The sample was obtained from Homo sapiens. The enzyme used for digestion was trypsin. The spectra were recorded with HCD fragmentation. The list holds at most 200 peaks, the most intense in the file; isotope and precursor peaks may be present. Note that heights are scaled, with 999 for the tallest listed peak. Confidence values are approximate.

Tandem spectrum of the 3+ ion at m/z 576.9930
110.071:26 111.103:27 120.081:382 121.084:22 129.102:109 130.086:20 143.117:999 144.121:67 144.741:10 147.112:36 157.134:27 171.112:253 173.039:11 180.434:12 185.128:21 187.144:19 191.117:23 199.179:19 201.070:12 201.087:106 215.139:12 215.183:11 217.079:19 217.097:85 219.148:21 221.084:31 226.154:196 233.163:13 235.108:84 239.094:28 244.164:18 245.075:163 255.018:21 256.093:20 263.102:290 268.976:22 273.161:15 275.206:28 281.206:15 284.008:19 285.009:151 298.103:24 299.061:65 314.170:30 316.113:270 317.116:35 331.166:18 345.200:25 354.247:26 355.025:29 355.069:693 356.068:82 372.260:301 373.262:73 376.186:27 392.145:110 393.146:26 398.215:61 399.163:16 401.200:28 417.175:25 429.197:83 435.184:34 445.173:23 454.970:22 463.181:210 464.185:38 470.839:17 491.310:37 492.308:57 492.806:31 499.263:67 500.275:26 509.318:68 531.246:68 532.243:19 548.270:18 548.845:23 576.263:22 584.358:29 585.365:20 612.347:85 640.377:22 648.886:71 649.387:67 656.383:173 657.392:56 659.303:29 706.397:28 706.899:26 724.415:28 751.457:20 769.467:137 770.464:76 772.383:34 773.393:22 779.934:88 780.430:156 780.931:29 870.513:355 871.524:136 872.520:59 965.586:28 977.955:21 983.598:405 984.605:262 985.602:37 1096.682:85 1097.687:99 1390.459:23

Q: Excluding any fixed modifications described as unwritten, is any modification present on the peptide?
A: No, none to report.

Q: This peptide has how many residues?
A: 15 residues.

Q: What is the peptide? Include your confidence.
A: AVFDEAILTIFHPKK (0.99)

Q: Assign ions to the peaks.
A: 147.11 -> y1+; 275.21 -> y2+; 372.26 -> y3+; 509.32 -> y4+; 656.38 -> y5+; 769.47 -> y6+; 870.51 -> y7+; 983.60 -> y8+; 492.31 -> y8++; 1096.68 -> y9+; 548.85 -> y9++; 584.36 -> y10++; 648.89 -> y11++; 706.40 -> y12++; 779.93 -> y13++; 171.11 -> b2+; 129.10 -> y1-H2O+; 130.09 -> y1-NH3+; 354.25 -> y3-H2O+; 491.31 -> y4-H2O+; 965.59 -> y8-H2O+; 640.38 -> y11-NH3++; 143.12 -> a2+; 157.13 -> int(AI-CO); 185.13 -> int(AI); 187.14 -> int(LT-CO); 201.09 -> int(EA); 215.14 -> int(LT); 226.15 -> int(PK); 235.11 -> int(FD-CO); 245.08 -> int(DE); 263.10 -> int(FD); 298.10 -> int(DEA-H2O); 314.17 -> int(EAI); 316.11 -> int(DEA); 392.15 -> int(FDE); 398.22 -> int(IFH); 429.20 -> int(DEAI); 463.18 -> int(FDEA); 499.26 -> int(TIFH); 110.07 -> immonium H; 120.08 -> immonium F; 121.08 -> immonium F M+1; 144.12 -> a2+ M+1; 317.12 -> int(DEA) M+1; 373.26 -> y3+ M+1; 393.15 -> int(FDE) M+1; 464.19 -> int(FDEA) M+1; 492.81 -> y8++ M+1; 649.39 -> y11++ M+1; 657.39 -> y5+ M+1; 706.90 -> y12++ M+1; 770.46 -> y6+ M+1; 780.43 -> y13++ M+1; 780.93 -> y13++ M+2; 871.52 -> y7+ M+1; 872.52 -> y7+ M+2; 984.61 -> y8+ M+1; 985.60 -> y8+ M+2; 1097.69 -> y9+ M+1

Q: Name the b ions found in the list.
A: b2.

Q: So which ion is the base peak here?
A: The peak at m/z 143.117 is the ion a2+, which here means the first 2 residues (AV), charge 1+, minus CO.